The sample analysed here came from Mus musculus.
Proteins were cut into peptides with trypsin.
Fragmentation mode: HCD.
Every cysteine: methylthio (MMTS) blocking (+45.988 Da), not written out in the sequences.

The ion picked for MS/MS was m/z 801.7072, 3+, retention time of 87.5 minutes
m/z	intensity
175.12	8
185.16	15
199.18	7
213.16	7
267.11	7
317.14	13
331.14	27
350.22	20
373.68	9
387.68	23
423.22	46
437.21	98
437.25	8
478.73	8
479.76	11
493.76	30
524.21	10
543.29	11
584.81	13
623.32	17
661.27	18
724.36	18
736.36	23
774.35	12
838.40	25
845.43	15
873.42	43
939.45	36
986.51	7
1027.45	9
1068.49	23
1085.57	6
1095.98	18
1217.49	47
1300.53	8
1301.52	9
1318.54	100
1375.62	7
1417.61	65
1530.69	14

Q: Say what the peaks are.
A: 175.12 is y1 +R | 437.25 is y3 +VY | 623.32 is y5 +GE | 724.36 is y6 +T | 838.40 is y7 +N | 939.45 is y8 +T | 1068.49 is y9 +E | 1217.49 is y10 +C | 1318.54 is y11 +T | 1417.61 is y12 +V | 1530.69 is y13 +I | 1027.45 is y18²⁺ | 1095.98 is y19²⁺ +H | 213.16 is b2 +VL | 350.22 is b3 +H | 736.36 is b7 | 873.42 is b8 +H | 437.21 is b8²⁺ | 986.51 is b9 +I | 493.76 is b9²⁺ | 1085.57 is b10 +V | 543.29 is b10²⁺ | 1300.53 is y11-H2O | 1301.52 is y11-NH3 | 584.81 is b11-H2O²⁺ | 774.35 is b14-H2O²⁺ | 185.16 is a2 | 845.43 is a8 | 267.11 is internal-HE

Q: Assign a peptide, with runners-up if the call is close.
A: VLHEAEGHIVTCETNTGEVYR 99%

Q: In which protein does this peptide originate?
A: Small nuclear ribonucleoprotein Sm D3 (Snrpd3, P62320), residues 9 to 29.